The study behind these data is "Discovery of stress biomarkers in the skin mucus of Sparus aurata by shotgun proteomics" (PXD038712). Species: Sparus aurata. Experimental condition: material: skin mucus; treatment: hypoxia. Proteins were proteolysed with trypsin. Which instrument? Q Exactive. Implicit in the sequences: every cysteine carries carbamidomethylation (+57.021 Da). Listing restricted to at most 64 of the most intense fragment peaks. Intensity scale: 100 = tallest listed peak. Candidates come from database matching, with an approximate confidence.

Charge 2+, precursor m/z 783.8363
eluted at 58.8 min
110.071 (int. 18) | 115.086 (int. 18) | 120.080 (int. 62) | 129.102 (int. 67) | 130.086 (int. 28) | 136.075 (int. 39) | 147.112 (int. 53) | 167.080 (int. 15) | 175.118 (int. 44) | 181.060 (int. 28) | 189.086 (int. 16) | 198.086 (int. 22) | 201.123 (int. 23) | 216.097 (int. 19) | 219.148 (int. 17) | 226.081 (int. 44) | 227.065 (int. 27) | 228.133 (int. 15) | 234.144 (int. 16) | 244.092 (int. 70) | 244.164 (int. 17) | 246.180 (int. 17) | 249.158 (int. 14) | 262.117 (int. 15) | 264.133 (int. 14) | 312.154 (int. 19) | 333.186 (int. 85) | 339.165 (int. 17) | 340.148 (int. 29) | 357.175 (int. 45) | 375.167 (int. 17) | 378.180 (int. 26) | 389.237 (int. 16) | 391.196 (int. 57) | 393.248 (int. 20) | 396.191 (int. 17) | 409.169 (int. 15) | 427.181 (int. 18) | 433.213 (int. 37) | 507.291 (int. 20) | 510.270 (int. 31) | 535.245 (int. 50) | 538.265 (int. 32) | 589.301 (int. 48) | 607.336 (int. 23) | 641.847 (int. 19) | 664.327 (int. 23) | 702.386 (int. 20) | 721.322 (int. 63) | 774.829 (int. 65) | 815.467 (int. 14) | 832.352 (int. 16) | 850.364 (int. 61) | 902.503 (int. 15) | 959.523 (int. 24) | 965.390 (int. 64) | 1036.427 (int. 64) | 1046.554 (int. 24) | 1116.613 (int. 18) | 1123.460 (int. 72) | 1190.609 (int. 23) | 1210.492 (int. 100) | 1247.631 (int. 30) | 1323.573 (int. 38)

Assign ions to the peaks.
{"175.118": "y1", "333.186": "y3", "535.245": "y5", "721.322": "y6", "850.364": "y7", "965.390": "y8", "1036.427": "y9", "1123.460": "y10", "1210.492": "y11", "1323.573": "y12", "244.092": "b2", "357.175": "b3", "832.352": "y7-H2O", "226.081": "b2-H2O", "227.065": "b2-NH3", "339.165": "b3-H2O", "340.148": "b3-NH3", "427.181": "b4-NH3", "216.097": "a2", "774.829": "parent-H2O++", "201.123": "internal LS"}

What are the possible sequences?
QDLSSADEWSDGTR (confidence 99%)